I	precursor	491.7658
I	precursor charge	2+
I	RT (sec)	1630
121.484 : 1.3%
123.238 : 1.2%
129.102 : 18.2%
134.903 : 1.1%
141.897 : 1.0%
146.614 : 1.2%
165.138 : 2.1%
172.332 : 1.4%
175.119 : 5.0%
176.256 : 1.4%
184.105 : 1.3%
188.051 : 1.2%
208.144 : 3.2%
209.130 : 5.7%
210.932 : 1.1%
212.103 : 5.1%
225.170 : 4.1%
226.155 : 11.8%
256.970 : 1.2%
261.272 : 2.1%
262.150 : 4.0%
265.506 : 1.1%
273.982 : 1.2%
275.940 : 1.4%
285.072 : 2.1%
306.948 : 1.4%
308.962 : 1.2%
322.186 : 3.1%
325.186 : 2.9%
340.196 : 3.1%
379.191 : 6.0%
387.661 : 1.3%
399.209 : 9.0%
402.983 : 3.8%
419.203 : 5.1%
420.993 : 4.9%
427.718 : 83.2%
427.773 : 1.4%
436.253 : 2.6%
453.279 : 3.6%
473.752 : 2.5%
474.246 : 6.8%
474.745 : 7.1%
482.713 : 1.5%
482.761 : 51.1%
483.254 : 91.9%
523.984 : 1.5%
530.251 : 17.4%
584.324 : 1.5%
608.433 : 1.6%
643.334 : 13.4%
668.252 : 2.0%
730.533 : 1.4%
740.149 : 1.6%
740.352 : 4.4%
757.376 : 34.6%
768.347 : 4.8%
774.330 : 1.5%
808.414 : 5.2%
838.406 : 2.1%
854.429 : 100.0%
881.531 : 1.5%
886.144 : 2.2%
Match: KPNLMHSR (prob. 99%)
Molecular formula: C41H71N15O11S; Precursor mass error: -0.8 ppm; Share of listed intensity explained: 83%; Bonds covered: 7 of 7; Measured neutral mass: 981.517 Da; Order taken from the database: none
Peaks accounted for: 175.119 is y1 | 208.144 is b2-H2O | 209.130 is b2-NH3 | 212.103 is int(PN) | 226.155 is b2 | 262.150 is y2 | 322.186 is b3-H2O | 325.186 is int(PNL) | 340.196 is b3 | 379.191 is y6(2+) | 399.209 is y3 | 419.203 is y7-NH3(2+) | 427.718 is y7(2+) | 436.253 is b4-NH3 | 453.279 is b4 | 482.761 is p-H2O(2+) | 483.254 is p-NH3(2+) | 530.251 is y4 | 584.324 is b5 | 643.334 is y5 | 740.352 is y6-NH3 | 757.376 is y6 | 808.414 is b7 | 854.429 is y7

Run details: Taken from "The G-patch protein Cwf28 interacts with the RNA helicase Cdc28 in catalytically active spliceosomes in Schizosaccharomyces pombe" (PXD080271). Sample organism: Schizosaccharomyces pombe. The study asks which proteins associate with the essential fission yeast G-patch protein Cwf28, to place it within the spliceosome. Native Cwf28-containing complexes were isolated by tandem affinity purification from a TAP-tagged strain and identified by LC-MS/MS. Two biological replicates were each measured in technical duplicate, with no control pulldown. Recorded for this sample: strain: h- cwf28-TAP::KanMX4; genotype: Cwf28 C-terminally TAP-tagged; material: tandem affinity purification eluate from cells; treatment: bait: Cwf28-TAP; medium: YE + 5S, 32 °C; extract: tandem affinity purification, tryptic digest. Digested with trypsin. Instrument: LTQ Orbitrap Elite; fragmentation: HCD.